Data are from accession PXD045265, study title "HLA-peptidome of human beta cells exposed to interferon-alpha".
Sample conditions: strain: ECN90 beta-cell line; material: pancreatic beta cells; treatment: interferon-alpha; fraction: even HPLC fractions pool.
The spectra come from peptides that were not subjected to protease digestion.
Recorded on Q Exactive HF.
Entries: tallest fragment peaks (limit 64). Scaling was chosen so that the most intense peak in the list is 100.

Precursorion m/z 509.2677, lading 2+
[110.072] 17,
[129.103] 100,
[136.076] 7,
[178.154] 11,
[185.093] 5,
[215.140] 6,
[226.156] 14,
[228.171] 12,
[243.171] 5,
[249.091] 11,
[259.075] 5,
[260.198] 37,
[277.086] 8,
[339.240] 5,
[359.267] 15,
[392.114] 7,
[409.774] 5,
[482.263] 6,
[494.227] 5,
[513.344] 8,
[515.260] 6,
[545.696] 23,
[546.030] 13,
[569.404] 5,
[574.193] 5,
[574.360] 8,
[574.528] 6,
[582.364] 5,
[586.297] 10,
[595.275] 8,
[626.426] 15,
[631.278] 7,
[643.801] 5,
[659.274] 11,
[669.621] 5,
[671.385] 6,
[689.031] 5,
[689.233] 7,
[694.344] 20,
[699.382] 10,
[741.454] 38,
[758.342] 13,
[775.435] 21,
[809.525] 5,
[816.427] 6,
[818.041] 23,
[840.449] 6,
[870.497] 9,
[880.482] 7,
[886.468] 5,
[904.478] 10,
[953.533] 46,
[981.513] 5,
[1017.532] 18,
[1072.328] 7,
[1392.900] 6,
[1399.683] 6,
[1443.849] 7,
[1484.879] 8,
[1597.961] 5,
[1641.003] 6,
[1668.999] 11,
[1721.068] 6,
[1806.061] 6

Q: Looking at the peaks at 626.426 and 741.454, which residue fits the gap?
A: The observed gap, 115.028, agrees with the residue mass of aspartate (D), 115.027.

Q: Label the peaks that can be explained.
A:
y7+	741.454
y2+	260.198
b7-CH4SO+	694.344
prec+	1017.532
y6+	626.426
y3+	359.267
b7+	758.342
b6+	659.274
a2+	249.091
y8+	870.497
b6-CH4SO+	595.275
b2+	277.086
a6+	631.278
b3+	392.114
b2-H2O+	259.075
y5+	569.404
y2-NH3+	243.171

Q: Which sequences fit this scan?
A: M[+15.9949]EDGPIVKL, firm, 99%

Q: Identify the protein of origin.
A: DNA-directed RNA polymerase III subunit RPC2 (POLR3B, Q9NW08), residues 506 to 514.

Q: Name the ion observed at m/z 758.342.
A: m/z 758.342: b7+, the first 7 residues (MEDGPIV), charge 1+.

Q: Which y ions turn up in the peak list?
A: y2, y3, y5, y6, y7 and y8.